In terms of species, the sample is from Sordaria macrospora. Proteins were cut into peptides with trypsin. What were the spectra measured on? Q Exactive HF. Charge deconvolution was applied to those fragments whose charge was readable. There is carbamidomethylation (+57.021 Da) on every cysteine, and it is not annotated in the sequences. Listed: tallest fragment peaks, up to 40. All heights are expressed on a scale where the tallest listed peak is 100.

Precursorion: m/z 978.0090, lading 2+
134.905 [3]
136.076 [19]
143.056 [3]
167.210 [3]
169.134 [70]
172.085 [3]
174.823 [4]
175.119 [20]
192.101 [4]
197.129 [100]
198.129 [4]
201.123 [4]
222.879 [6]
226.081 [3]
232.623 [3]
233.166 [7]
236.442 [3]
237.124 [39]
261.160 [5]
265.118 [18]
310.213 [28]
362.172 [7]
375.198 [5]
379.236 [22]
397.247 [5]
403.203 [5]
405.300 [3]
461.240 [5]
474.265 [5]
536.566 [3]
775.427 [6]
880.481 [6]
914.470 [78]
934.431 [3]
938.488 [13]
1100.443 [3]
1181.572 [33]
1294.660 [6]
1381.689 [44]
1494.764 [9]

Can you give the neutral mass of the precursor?
From (m/z − 1.00728) × 2 we get 1954.003 Da.

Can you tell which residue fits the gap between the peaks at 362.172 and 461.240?
That is a gap of 99.068, so it matches valine (V) (residue mass 99.068).

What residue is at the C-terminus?
The residue is arginine (R).

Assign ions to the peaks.
ion	m/z
Y immonium	136.076
y1+	175.119
a2+	237.124
b2+	265.118
internal PVI	310.213
b3+	362.172
y3+	375.198
b4+	461.240
y4+	474.265
y7+	775.427
y8+	938.488
y10+	1181.572
y11+	1294.660
y12+	1381.689
y13+	1494.764

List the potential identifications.
TYPVISINEYTTVVAER
Estimated confidence: confident, 99%

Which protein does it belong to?
ubiquitinyl hydrolase 1 (SMACR_02643, A0A8S9A397), residues 1029 to 1045.

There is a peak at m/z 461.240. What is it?
m/z 461.240 is assigned as b4+, that is, the first 4 residues (TYPV), charge 1+.

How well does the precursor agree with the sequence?
Calculation gives m/z 978.0097, hence an error of -0.7 ppm.

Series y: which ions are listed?
y1, y3, y4, y7, y8, y10, y11, y12 and y13.